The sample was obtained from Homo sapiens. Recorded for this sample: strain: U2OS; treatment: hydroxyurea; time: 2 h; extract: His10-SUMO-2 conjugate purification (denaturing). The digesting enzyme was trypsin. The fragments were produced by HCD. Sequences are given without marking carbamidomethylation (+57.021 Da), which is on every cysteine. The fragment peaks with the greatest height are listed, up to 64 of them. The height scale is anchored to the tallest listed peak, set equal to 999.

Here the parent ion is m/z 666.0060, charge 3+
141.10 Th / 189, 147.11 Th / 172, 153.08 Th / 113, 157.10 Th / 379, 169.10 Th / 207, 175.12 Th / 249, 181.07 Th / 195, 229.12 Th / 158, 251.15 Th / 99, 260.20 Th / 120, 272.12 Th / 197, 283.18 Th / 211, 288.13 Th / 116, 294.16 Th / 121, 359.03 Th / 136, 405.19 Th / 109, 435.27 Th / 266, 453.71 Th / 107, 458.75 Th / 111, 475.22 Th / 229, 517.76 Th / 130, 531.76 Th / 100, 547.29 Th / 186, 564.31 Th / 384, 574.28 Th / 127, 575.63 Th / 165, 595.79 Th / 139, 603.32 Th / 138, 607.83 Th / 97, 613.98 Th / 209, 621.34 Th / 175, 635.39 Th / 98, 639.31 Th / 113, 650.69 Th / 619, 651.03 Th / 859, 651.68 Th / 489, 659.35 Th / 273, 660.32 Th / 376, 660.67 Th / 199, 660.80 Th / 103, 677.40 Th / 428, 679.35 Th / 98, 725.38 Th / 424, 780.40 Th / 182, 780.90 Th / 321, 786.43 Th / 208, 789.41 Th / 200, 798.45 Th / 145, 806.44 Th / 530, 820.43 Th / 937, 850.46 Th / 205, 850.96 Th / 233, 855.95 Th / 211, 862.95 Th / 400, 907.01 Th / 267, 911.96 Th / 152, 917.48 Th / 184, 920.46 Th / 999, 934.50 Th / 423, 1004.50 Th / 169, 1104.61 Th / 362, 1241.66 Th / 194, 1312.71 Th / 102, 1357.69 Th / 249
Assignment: (+43.01)-IDFQHAHGLQELEFIR (firm)
Mods: carbamylation on the N-terminus; Mass error: -0.0 ppm; Explained intensity: 47%; Bond coverage: 14 of 15; Taxon: Homo sapiens; Precursor neutral mass: 1994.996 Da
Peaks accounted for: 157.10 b1; 175.12 y1; 272.12 b2; 435.27 y3; 458.75 y7-H2O^2; 475.22 b8^2; 531.76 b9^2; 547.29 y4-NH3; 564.31 y4; 575.63 y14^3; 595.79 b10^2; 613.98 y15^3; 621.34 y10^2; 677.40 y5; 725.38 y12^2; 780.40 y13-H2O^2; 780.90 y13-NH3^2; 789.41 y13^2; 806.44 y6; 862.95 y14^2; 917.48 y7-NH3; 920.46 y15^2; 934.50 y7; 1104.61 y9; 1241.66 y10; 1312.71 y11